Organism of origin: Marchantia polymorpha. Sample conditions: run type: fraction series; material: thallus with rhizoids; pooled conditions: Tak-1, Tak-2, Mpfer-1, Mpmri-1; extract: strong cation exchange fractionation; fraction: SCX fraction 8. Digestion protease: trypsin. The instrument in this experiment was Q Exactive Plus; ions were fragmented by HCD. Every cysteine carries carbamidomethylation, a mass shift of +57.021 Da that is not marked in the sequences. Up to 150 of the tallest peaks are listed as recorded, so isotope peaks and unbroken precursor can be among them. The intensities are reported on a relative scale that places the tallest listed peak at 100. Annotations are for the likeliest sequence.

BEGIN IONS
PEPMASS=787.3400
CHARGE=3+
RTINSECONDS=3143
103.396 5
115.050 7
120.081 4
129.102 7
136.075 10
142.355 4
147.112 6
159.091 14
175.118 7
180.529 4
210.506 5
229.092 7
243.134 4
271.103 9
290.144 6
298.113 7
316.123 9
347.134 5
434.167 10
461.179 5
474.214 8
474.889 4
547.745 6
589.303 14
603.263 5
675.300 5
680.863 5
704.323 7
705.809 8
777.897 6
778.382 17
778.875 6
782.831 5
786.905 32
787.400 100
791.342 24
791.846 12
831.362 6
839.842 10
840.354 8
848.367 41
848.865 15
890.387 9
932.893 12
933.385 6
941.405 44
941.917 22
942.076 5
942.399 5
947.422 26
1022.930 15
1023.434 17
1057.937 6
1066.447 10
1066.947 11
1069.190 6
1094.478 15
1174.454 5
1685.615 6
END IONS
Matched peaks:
- y2+, 290.144
- y5+, 589.303
- y6+, 704.323
- y8+, 890.387
- y9+, 947.422
- y9++, 474.214
- y10+, 1094.478
- y10++, 547.745
- y13++, 705.809
- y15++, 791.342
- y16++, 848.367
- y17++, 941.405
- y18++, 1022.930
- y19++, 1066.447
- b2+, 115.050
- b3+, 229.092
- b4+, 316.123
- y11-NH3++, 603.263
- y15-NH3++, 782.831
- y16-NH3++, 839.842
- y17-NH3++, 932.893
- y19-NH3++, 1057.937
- b4-H2O+, 298.113
- b5-H2O+, 461.179
- imm(F), 120.081
- imm(Y), 136.075
- imm(W), 159.091
- y15++ iso1, 791.846
- y16++ iso1, 848.865
- y18++ iso1, 1023.434
- y19++ iso1, 1066.947
Proposed peptides:
1) GGNSYWNGNSTQFGGEDGNKRD (prob. 90%)
Cleavages seen: 13 of 21
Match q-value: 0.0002
Protein: UBX domain-containing protein (Mp_4g19030, A0AAF6BBG3)
Position in protein: 454-475
Species: Marchantia polymorpha
Neutral mass: 2358.998 Da
Stretches of unproven order: G8-N9, S10-Q12, G15-E16, G18-K20, R21-D22